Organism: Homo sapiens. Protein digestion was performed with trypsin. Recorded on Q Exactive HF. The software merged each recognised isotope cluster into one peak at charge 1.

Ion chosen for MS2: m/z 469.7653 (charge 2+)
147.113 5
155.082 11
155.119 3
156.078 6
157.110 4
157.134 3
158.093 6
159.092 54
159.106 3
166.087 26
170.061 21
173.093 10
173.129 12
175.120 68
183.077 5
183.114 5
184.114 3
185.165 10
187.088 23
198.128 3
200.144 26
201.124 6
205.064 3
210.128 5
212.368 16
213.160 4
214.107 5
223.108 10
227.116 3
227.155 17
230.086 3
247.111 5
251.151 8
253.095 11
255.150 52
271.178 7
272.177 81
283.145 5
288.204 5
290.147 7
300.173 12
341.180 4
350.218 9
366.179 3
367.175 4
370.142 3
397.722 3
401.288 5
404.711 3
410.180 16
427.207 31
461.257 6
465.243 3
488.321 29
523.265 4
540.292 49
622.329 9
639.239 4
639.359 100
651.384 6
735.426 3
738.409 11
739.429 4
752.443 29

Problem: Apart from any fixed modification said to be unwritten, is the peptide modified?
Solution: None.

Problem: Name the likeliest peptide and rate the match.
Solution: WIVLHDR
ID confidence: 0.99

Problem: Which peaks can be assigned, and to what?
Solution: 157.11 -> y1-H2O, 158.09 -> y1-NH3, 159.09 -> immonium W, 175.12 -> y1, 185.17 -> int(IV-CO), 213.16 -> int(IV), 251.15 -> int(LH), 253.10 -> int(HD), 272.18 -> a2, 290.15 -> y2, 300.17 -> b2, 350.22 -> int(VLH), 366.18 -> int(LHD), 410.18 -> y3-NH3, 427.21 -> y3, 461.26 -> prec-NH3++, 523.27 -> y4-NH3, 540.29 -> y4, 622.33 -> y5-NH3, 639.36 -> y5, 752.44 -> y6

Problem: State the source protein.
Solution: Mediator of RNA polymerase II transcription subunit 23 (MED23, Q9ULK4), residues 1161 to 1167.

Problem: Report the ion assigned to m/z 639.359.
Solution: The peak at m/z 639.359 belongs to y5, i.e. the last 5 residues (VLHDR), charge 1+.

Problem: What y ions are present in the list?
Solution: y1, y2, y3, y4, y5 and y6.

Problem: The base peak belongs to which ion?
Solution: m/z 639.359 is y5: the last 5 residues (VLHDR), charge 1+.